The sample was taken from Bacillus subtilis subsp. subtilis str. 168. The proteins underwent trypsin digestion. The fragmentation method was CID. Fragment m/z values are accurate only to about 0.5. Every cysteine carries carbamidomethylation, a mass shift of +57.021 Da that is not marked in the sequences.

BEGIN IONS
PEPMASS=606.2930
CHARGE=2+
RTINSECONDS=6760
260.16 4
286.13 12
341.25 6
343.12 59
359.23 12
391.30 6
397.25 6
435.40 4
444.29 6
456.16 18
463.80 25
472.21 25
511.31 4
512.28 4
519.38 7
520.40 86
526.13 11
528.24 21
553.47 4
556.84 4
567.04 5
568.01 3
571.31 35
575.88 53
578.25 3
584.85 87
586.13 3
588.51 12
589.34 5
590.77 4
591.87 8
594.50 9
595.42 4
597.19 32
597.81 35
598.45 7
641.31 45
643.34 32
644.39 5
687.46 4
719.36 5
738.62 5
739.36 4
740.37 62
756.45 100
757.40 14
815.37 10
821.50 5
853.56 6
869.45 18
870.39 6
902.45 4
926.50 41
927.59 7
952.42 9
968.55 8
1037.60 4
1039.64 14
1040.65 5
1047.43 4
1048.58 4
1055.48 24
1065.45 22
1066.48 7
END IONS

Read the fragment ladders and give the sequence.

The precursor m/z of 606.2930 at charge 2+ translates to a neutral mass of 1210.571 Da.

The y series goes from the C-terminus, and its starting value is water plus a proton (19.018):
y? 397.25: +378.23 = a gap of unknown composition
y? 526.13: +128.88 = E
y? 641.31: +115.18 = D
y? 740.37: +99.06 = V
y? 853.56: +113.19 = L/I
y? 968.55: +114.99 = D
y? 1055.48: +86.93 = S
From the last y ion up to MH+: 156.10 = a gap, perhaps R, or G + V

b series (read from the N-terminus; start 1.007, a proton):
b? 359.23: +358.22 = a gap of unknown composition
b? 472.21: +112.98 = L/I
b? 571.31: +99.10 = V
b? 815.37: +244.06 = a gap, perhaps D + E, or F + P, or L/I + M, or M(+15.99) + P
b? 902.45: +87.08 = S
b? 1065.45: +163.00 = Y
From the final b ion to the full peptide (MH+, water subtracted): 128.12 = K/Q

Together the steps give [gap 156.10]SDLVDESY(K/Q), with each open stretch written as its mass. L is written for L/I.

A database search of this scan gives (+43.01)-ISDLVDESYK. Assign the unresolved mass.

Gap 156.10 -> (+43.01)-I (156.090)
Its calculated mass is 1210.572 Da, and the precursor gives 1210.571.

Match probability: 90%
Fragment matches:
341.25: b3-H2O
359.23: b3
397.25: y3
444.29: a4
472.21: b4
526.13: y4
528.24: y9++
571.31: b5
597.19: precursor-H2O++
641.31: y5
740.37: y6
815.37: b7
853.56: y7
902.45: b8
968.55: y8
1047.43: b9-H2O
1055.48: y9
1065.45: b9
1066.48: b9 M+1